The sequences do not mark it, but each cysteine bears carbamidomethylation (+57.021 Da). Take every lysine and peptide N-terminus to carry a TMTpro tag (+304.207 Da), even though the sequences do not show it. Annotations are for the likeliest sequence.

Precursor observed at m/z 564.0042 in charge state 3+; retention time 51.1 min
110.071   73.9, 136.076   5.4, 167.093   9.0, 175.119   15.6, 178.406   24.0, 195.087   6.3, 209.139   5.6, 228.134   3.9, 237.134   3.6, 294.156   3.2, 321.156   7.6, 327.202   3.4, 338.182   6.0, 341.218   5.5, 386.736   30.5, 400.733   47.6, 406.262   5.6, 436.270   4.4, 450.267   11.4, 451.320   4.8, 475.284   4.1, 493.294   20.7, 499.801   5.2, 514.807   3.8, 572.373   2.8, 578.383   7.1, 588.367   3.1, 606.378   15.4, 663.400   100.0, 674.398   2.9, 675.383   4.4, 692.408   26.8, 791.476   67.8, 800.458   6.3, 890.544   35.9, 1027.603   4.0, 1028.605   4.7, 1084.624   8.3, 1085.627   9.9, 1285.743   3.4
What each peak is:
175.119	y1 +R
338.182	y2 +Y
692.408	y5 +QLL
791.476	y6 +V
890.544	y7 +V
1027.603	y8 +H
1084.624	y9 +G
406.262	b1 +T
493.294	b2 +S
606.378	b3 +I
663.400	b4 +G
800.458	b5 +H
400.733	b5^2
450.267	b6^2 +V
499.801	b7^2 +V
321.156	y2-NH3
675.383	y5-NH3
475.284	b2-H2O
588.367	b3-H2O
578.383	a3
167.093	int. GH-CO
195.087	int. GH
209.139	int. HV-CO
228.134	int. VQ
237.134	int. HV
294.156	int. GHV
327.202	int. VVQ
341.218	int. VQL
110.071	Imm-H
136.076	Imm-Y
1028.605	y8 M+1
1085.627	y9 M+1
Putative IDs:
#1 TSIGHVVQLLYR (prob. 99%)
Modified residues: only the fixed ones
Elemental formula: C71[13C]7H129N19[15N]2O20
Backbone bonds with an ion: 9 of 11
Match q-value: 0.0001
Precursor neutral mass: 1688.991 Da
Residues whose order the peaks leave open: Q8-L10

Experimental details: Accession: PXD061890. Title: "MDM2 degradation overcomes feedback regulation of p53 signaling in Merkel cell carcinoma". The sample was obtained from Homo sapiens. Cleavage enzyme: trypsin. Setup: Orbitrap Fusion Lumos, HCD.